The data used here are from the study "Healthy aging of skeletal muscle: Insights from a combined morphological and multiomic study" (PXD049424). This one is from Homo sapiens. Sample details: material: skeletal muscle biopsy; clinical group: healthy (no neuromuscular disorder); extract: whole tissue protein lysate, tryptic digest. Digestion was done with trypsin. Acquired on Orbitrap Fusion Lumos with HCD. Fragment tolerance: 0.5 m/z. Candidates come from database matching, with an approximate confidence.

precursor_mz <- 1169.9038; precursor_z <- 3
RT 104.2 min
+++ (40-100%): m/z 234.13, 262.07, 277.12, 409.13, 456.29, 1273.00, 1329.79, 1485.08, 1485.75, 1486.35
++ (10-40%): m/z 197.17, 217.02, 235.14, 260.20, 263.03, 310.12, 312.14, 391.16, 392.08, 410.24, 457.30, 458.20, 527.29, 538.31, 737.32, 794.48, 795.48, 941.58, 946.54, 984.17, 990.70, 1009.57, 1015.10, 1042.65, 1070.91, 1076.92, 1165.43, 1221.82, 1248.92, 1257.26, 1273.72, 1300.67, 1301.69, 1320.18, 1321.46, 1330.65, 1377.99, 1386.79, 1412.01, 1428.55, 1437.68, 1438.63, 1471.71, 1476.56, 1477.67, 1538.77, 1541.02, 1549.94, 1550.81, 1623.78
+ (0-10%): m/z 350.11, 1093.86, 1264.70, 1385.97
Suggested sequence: NFFEPTLLCNVTQDMLCTHEETFGPLAPVIK [0.99]
Calculated monoisotopic mass: 3506.6924 Da; Backbone bonds with an ion: 16 of 30; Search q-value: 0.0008; Protein: Succinate-semialdehyde dehydrogenase, mitochondrial (ALDH5A1, P51649); Location: 418-448
Marked peaks: y4 456.29; a2 234.13; b3 409.13; y27²⁺ 1485.75; b2 262.07; y24²⁺ 1329.79; y4 iso1 457.30; b3 iso1 410.24; y5 527.29; y13 or y26²⁺ 1437.68; y2 260.20; y29²⁺ or y15-H2O 1623.78; y23²⁺ 1273.72; b3-NH3 392.08; y10 1042.65; y8 794.48; y12 1300.67; y12 iso1 1301.69; b4 538.31; y25²⁺ 1386.79; b3-H2O 391.16; y7 737.32; y21²⁺ 1165.43; y14 1538.77; y9 941.58; y23-H2O²⁺ 1264.70; b24²⁺ 1385.97